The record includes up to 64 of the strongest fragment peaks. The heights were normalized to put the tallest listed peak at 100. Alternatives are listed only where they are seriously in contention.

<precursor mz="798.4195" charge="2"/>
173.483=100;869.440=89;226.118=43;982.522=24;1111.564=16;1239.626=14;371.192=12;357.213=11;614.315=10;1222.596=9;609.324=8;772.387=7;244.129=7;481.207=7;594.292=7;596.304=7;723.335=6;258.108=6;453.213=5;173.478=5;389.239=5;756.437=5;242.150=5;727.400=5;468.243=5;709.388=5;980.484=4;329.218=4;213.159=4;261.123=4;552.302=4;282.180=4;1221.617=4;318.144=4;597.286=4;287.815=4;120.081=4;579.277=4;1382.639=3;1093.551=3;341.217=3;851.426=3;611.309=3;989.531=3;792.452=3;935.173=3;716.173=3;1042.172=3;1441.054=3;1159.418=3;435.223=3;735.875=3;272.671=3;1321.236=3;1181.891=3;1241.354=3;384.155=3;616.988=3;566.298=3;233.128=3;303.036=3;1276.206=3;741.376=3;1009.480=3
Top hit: GSVLQEIPYGYLEK - 0.99
Molecular formula: C74H114N16O23 | Calculated monoisotopic mass: 1594.8243 Da | Precursor mass error: +0.1 ppm | Backbone bonds with an ion: 9 of 13 | From protein: Low-CO2 inducible protein LCIC (LciC, Q75NZ1) | Location: 365-378 | Protein's organism: Chlamydomonas reinhardtii | Observed mass: 1594.824 Da
Annotation:
ion	m/z
y_3	389.239
y_4	552.302
y_5	609.324
y_6	772.387
y_7	869.440
y_7 2+	435.223
y_8	982.522
y_9	1111.564
y_10	1239.626
b_3	244.129
b_4	357.213
b_6	614.315
b_7	727.400
y_7-H2O	851.426
y_9-H2O	1093.551
y_10-H2O	1221.617
y_10-NH3	1222.596
y_10-H2O 2+	611.309
b_3-H2O	226.118
b_5-NH3	468.243
b_6-H2O	596.304
b_6-NH3	597.286
b_7-H2O	709.388
a_4	329.218
int VL	213.159
int PY-CO	233.128
int LQ	242.150
int QE	258.108
int PY	261.123
int PYG	318.144
int VLQ	341.217
int LQE	371.192
int YGY	384.155
int PYGY	481.207
int PYGYL	594.292
int PYGYLE	723.335

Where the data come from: Sample species: Chlamydomonas reinhardtii. Recorded for this sample: material: soluble secretome of mating gametes; extract: SDS-PAGE gel slice, tryptic digest. Digested with trypsin. Fragmentation: HCD; instrument: Orbitrap Fusion.